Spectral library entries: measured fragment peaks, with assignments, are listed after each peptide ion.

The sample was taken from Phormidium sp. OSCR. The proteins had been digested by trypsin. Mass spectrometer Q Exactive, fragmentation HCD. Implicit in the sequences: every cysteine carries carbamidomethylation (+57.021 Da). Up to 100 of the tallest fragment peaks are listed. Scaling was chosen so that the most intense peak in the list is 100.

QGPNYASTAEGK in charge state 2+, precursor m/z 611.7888
85.84 (2)
96.90 (4)
96.91 (5)
101.07 (12) = a1
102.06 (4) = E immonium
110.68 (2)
115.09 (2)
127.09 (3)
129.07 (3)
129.10 (26) = y1-H2O
130.09 (9) = y1-NH3
136.08 (3) = Y immonium
140.08 (3)
141.07 (4)
147.11 (16) = y1
158.09 (3) = a2
168.08 (24) = b2-H2O
169.06 (5) = b2-NH3
184.11 (5) = internal-PN-CO
186.09 (13) = b2
186.12 (17) = y2-H2O
187.11 (3) = y2-NH3
204.13 (81) = y2
212.10 (38) = internal-PN
261.58 (2)
266.11 (9) = b3-NH3
315.17 (22) = y3-H2O
330.14 (10)
333.18 (18) = y3
335.13 (37)
352.16 (21)
355.07 (5)
357.07 (3)
375.17 (8) = internal-PNY
380.16 (47) = b4-NH3
381.15 (4)
401.18 (5)
404.22 (18) = y4
460.20 (3)
486.20 (2)
487.25 (2) = y5-H2O
498.20 (19)
505.26 (22) = y5
510.74 (3) = y10-NH3 2+
515.22 (10)
519.25 (19) = y10 2+
539.25 (4) = y11-NH3 2+
543.22 (47) = b5-NH3
543.30 (4)
548.26 (3)
556.27 (3)
569.24 (8)
574.28 (3) = y6-H2O
592.29 (78) = y6
593.78 (3)
594.28 (8)
597.23 (8)
602.78 (78) = precursor-H2O 2+
614.26 (3) = b6-NH3
645.32 (10) = y7-H2O
663.33 (100) = y7
826.39 (34) = y8
854.39 (3)
872.38 (4) = b9-H2O
940.44 (15) = y9
941.43 (3)
951.39 (4)
1001.43 (14) = b10-H2O
1037.49 (17) = y10
1094.51 (3) = y11
Probability correct: 0.99

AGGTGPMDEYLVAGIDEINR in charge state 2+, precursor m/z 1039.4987
148.06 (2)
169.10 (2)
175.12 (18) = y1
178.05 (3)
186.09 (3) = b3
187.11 (2)
198.09 (2) = internal-GGT-H2O
200.10 (2)
201.11 (3) = internal-PM-CO
210.02 (2)
212.10 (3)
215.14 (6)
216.10 (2) = internal-GGT
226.12 (2)
228.13 (3) = internal-IN
229.10 (2) = internal-PM
240.13 (3)
243.11 (3)
245.11 (14)
249.16 (2)
255.11 (3)
256.13 (2) = internal-TGP
257.13 (3)
269.12 (7) = b4-H2O
272.13 (3) = y2-NH3
287.14 (3) = b4
289.16 (14) = y2
301.12 (4)
325.15 (2)
326.15 (7) = b5-H2O
341.18 (3)
343.16 (2)
344.12 (13)
399.22 (4)
401.15 (11) = internal-GPMD
402.25 (11) = y3
456.25 (3)
473.17 (3) = internal-PMDE
496.25 (3)
512.31 (9)
531.29 (22) = y4
554.24 (11) = b7-H2O
636.23 (2) = internal-PMDEY
646.32 (25) = y5
666.35 (7)
669.27 (7) = b8-H2O
682.41 (2)
687.27 (3) = b8
718.82 (2)
727.27 (2)
749.32 (3) = internal-PMDEYL
751.44 (6)
759.40 (3) = y6
761.42 (3)
779.43 (21)
780.29 (5)
796.46 (8)
798.30 (14) = b9-H2O
806.34 (3)
816.42 (62) = y7
848.38 (2)
859.45 (2)
868.42 (3)
872.44 (2)
887.46 (100) = y8
889.45 (3)
906.43 (3)
922.45 (2)
923.46 (2)
944.37 (3)
951.42 (2)
961.38 (12) = b10-H2O
976.44 (3)
979.38 (2) = b10
986.53 (64) = y9
988.52 (2)
1031.00 (2) = precursor-NH3 2+
1074.46 (12) = b11-H2O
1099.61 (39) = y10
1101.60 (3)
1173.53 (8) = b12-H2O
1191.53 (4) = b12
1204.57 (8)
1262.68 (40) = y11
1264.66 (6)
1319.60 (3) = b14
1330.73 (3)
1373.69 (3)
1391.72 (19) = y12
1504.68 (5)
1505.71 (2)
1506.75 (26) = y13
1599.72 (2)
1605.75 (4)
1637.80 (6) = y14
1690.82 (7)
1734.83 (10) = y15
1736.86 (3)
1792.87 (7)
2111.88 (2)
Probability correct: 0.99

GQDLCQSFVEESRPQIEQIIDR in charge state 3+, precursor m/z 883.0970
183.11 (4)
186.09 (46) = b2
187.14 (12)
195.08 (3)
200.10 (3)
201.12 (16) = internal-DL-CO
212.10 (5)
215.14 (9)
226.12 (5) = internal-PQ
227.07 (3)
228.13 (9)
229.12 (9) = internal-DL
230.11 (3) = internal-EQ-CO
244.09 (4) = internal-QD
248.12 (4)
254.15 (3)
258.11 (3) = internal-EQ
266.08 (4)
267.06 (3)
274.12 (4) = internal-LC
284.09 (27) = b3-NH3
289.10 (10) = internal-CQ
301.11 (100) = b3
319.16 (4)
327.17 (3)
346.12 (3)
369.18 (9)
379.16 (3)
386.20 (20) = y3-NH3
389.15 (9) = internal-DLC
397.17 (6) = b4-NH3
414.20 (14) = b4
431.23 (4)
461.14 (12)
500.18 (3)
508.24 (12)
530.22 (4)
634.36 (5) = y10 2+
644.37 (5) = y5
669.40 (3)
677.87 (26) = y11 2+
704.37 (9)
742.40 (22) = y12 2+
749.44 (11)
749.94 (33)
750.43 (16)
797.09 (21)
802.37 (3)
806.92 (39) = y13 2+
809.83 (10)
830.47 (3)
835.41 (9)
841.79 (4)
856.46 (29) = y14 2+
856.95 (24)
862.43 (3)
868.43 (4)
874.41 (13)
874.93 (11)
877.42 (5) = precursor-NH3 3+
880.38 (5)
886.46 (4)
895.43 (3)
929.99 (34) = y15 2+
965.50 (4)
973.50 (56) = y16 2+
987.50 (4)
992.49 (3)
993.48 (3)
1016.49 (4)
1020.50 (4)
1028.52 (10) = y17-H2O 2+
1029.02 (20) = y17-NH3 2+
1034.53 (3)
1037.53 (47) = y17 2+
1039.01 (3)
1055.61 (12)
1058.03 (3)
1091.52 (4)
1100.53 (5)
1107.48 (3)
1109.04 (10) = y18-NH3 2+
1111.61 (15) = y9
1117.55 (71) = y18 2+
1174.09 (24) = y19 2+
1213.66 (5)
1215.60 (5)
1219.60 (27)
1223.10 (3) = y20-NH3 2+
1223.56 (4)
1231.61 (41) = y20 2+
1232.59 (28)
1258.63 (3)
1263.61 (4)
1320.64 (9)
1367.65 (3)
1465.66 (5)
1550.77 (5)
1772.91 (3)
2059.98 (3)
Probability correct: 0.99